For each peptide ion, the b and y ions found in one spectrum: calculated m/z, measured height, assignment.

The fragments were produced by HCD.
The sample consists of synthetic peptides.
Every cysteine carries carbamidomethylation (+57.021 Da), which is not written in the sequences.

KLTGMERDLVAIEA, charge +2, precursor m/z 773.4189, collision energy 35
	219.098	140 "y2"
	242.186	200 "b2"
	332.182	60 "y3"
	466.237	260 "b8 2+"
	522.779	400 "b9 2+"
	572.313	500 "b10 2+"
	607.832	999 "b11 2+"
	664.374	180 "b12 2+"
	728.895	160 "b13 2+"
	886.499	60 "y8"
	931.467	120 "b8"
	1015.542	100 "y9"
	1044.551	160 "b9"
	1143.619	220 "b10"
	1203.604	180 "y11"
	1214.656	539 "b11"
	1304.651	360 "y12"
	1327.740	100 "b12"
	1417.736	100 "y13"

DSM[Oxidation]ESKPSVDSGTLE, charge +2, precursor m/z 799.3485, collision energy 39
	148.060	739 "y1"
	203.066	330 "b2"
	261.145	999 "y2"
	350.102	490 "b3"
	362.192	40 "y3"
	479.144	340 "b4"
	489.216	50 "b9 2+"
	566.176	220 "b5"
	694.271	60 "b6"
	878.356	60 "b8"
	904.426	40 "y9"
	977.424	100 "b9"
	1092.451	90 "b10"

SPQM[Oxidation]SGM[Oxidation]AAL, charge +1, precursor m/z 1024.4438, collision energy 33
	185.092	170 "b2"
	274.176	50 "y3"
	313.151	480 "b3"
	421.212	60 "y4"
	460.186	999 "b4"
	547.218	330 "b5"
	604.240	280 "b6"
	712.300	120 "y7"
	751.275	270 "b7"
	822.312	320 "b8"
	893.349	170 "b9"
	937.412	140 "y9"

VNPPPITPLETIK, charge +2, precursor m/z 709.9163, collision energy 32
	147.113	40 "y1"
	214.119	140 "b2"
	260.197	20 "y2"
	361.245	30 "y3"
	408.224	10 "b4"
	506.308	170 "y9 2+"
	554.834	909 "y10 2+"
	603.361	999 "y11 2+"
	700.424	110 "y6"
	801.472	100 "y7"
	914.556	30 "y8"
	1011.608	330 "y9"
	1108.661	230 "y10"
	1205.714	90 "y11"